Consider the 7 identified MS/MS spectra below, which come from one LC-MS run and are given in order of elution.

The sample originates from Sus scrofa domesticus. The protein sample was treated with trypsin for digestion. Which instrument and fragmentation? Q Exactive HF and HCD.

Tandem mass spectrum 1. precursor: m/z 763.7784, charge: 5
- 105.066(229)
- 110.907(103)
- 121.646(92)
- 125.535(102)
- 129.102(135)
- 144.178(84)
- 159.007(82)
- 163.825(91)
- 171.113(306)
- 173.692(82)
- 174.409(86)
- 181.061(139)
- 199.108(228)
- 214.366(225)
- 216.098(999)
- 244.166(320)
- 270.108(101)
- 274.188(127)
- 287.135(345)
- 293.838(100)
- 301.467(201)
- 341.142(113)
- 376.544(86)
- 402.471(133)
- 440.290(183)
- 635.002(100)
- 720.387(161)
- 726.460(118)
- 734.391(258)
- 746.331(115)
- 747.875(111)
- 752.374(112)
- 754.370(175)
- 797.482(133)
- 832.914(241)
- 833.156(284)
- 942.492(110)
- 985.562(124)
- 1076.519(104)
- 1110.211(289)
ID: SQAPTPGDAYSTASRGDPTKVEEPQQESTASAKPVPK via the M+2 peak
Confidence: 0.90
Peaks accounted for: 216.10 b2; 287.14 b3; 244.17 y2; 171.11 internal-PT-CO; 1110.21 y32 3+; 734.39 y14 2+; 199.11 internal-PT; 440.29 y4; 129.10 y1-H2O; 797.48 y8; 985.56 y10; 726.46 y7; 942.49 y27 3+; 270.11 b3-NH3

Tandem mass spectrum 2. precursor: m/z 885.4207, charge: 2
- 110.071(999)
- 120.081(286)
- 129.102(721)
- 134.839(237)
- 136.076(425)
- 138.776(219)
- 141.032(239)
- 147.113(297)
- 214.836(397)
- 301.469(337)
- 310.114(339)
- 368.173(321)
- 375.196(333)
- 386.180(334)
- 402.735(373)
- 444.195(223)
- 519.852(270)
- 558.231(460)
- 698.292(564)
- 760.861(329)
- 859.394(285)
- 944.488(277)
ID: FTHGDITSLVC(cam)YNNK via the M+1 peak
Confidence: 0.99
Peaks accounted for: 110.07 immonium H; 129.10 y1-H2O; 698.29 y5; 558.23 b5; 136.08 immonium Y; 310.11 internal-HGD; 386.18 b3; 375.20 y3; 760.86 y13 2+; 368.17 b3-H2O; 147.11 y1; 120.08 immonium F; 859.39 b8

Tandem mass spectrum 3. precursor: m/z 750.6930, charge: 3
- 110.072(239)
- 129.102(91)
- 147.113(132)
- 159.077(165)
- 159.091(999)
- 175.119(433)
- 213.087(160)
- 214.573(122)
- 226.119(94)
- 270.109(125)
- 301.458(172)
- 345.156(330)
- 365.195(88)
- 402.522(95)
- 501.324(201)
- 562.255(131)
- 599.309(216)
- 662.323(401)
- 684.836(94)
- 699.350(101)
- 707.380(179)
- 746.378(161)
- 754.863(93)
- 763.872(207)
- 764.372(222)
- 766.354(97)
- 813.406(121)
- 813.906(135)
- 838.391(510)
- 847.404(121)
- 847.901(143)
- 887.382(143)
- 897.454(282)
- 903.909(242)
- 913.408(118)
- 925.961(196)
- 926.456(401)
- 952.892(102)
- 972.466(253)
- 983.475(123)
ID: DAPDGPAVEAEPEHAFDGLRR via the M+1 peak
Confidence: 0.90
Peaks accounted for: 175.12 y1; 926.46 y17 2+ iso1; 897.45 y16 2+; 110.07 immonium H; 764.37 y13 2+ iso1; 599.31 y10 2+; 763.87 y13 2+; 501.32 y4; 925.96 y17 2+; 159.08 a2; 813.91 y14 2+ iso1; 270.11 internal-PDG; 983.48 y18 2+; 813.41 y14 2+; 699.35 y12 2+; 226.12 internal-GPA; 754.86 y13-H2O 2+

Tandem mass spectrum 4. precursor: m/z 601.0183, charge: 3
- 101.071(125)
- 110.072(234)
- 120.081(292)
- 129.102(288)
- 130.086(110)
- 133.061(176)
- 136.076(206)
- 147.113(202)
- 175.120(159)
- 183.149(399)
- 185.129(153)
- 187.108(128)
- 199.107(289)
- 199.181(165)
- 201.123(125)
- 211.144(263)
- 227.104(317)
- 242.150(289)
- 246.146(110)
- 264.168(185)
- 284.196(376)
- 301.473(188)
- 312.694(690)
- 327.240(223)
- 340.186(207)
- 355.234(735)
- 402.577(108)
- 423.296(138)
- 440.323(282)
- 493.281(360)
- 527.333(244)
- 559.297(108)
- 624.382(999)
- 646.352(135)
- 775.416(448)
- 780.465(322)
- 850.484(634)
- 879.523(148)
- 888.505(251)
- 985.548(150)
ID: KLPELAAGVAPEPPLAAR via the M+1 peak
Confidence: 0.90
Peaks accounted for: 624.38 y6; 312.69 y6 2+; 850.48 y8; 780.47 b8; 527.33 y5; 340.19 internal-LPE; 264.17 y5 2+; 175.12 y1; 879.52 b9

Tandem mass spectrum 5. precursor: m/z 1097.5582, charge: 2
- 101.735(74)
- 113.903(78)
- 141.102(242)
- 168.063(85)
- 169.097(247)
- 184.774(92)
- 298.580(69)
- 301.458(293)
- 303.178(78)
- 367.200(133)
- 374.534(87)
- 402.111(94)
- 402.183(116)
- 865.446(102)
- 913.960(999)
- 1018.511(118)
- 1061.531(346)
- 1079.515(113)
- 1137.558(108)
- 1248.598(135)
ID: APPTPPEGVVTEAEVLSSQER via the M+1 peak
Confidence: 0.90
Peaks accounted for: 913.96 y17 2+; 1061.53 y20 2+; 169.10 b2; 141.10 a2; 1248.60 y11; 367.20 b4; 1018.51 y9; 865.45 y16 2+

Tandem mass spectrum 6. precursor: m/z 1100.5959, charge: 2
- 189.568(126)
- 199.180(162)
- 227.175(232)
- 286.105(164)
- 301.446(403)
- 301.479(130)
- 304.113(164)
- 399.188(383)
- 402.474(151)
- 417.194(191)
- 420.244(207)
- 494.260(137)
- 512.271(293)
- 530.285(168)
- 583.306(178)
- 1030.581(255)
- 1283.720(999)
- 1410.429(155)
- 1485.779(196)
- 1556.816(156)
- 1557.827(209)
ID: LLSDTIASDPGVLQQQLATTK via the M+1 peak
Confidence: 0.90
Peaks accounted for: 1283.72 y12; 512.27 b5-H2O; 1030.58 y9; 227.18 b2; 1557.83 y15 iso1; 420.24 y4; 1485.78 y14; 417.19 internal-LSDT; 304.11 internal-SDT; 199.18 a2; 1556.82 y15

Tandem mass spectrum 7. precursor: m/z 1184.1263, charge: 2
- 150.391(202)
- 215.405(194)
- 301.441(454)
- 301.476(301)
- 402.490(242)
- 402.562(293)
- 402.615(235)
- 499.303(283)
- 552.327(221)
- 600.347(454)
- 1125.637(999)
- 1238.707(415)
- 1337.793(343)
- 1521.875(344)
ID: DSGMPSGAAAIAVLPVTLDTPLNR via the M+1 peak
Confidence: 0.90
Peaks accounted for: 1125.64 y10; 600.35 y5; 1238.71 y11; 1521.88 y14; 1337.79 y12; 499.30 y4